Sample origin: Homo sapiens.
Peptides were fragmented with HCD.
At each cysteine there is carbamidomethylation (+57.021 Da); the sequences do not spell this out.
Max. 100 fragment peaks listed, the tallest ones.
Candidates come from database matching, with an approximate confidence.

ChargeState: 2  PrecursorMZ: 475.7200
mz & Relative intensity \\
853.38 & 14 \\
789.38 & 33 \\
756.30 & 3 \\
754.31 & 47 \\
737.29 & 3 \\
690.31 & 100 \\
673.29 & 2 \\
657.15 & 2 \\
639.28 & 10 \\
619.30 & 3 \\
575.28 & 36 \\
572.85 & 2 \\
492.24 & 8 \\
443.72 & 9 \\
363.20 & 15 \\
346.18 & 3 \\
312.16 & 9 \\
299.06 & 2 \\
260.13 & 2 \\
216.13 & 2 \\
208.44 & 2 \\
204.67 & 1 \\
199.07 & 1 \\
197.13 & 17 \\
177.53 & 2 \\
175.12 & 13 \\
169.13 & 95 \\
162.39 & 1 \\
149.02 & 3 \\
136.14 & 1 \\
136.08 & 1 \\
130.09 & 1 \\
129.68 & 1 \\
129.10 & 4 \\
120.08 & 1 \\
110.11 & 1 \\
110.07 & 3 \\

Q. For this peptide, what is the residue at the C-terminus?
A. Arginine, R.

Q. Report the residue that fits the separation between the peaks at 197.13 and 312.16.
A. The observed gap, 115.03, agrees with the residue mass of aspartate (D), 115.03.

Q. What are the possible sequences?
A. PVDM(ox)ESTR [0.90]

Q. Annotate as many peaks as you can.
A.
y1 175.12
y3 363.20
y4 492.24
y5 639.28
y6 754.31
y7 853.38
b2 197.13
b3 312.16
y3-17 346.18
y5-64 575.28
y6-64 690.31
y7-64 789.38
a2 169.13
precursor-64^2 443.72

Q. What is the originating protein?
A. Histone-lysine N-methyltransferase SUV39H1 (SUV39H1, O43463), residues 371 to 378.

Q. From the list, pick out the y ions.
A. y1, y3, y4, y5, y6 and y7.

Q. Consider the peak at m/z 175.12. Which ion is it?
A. m/z 175.12 corresponds to y1, i.e. the last residue (R), charge 1+.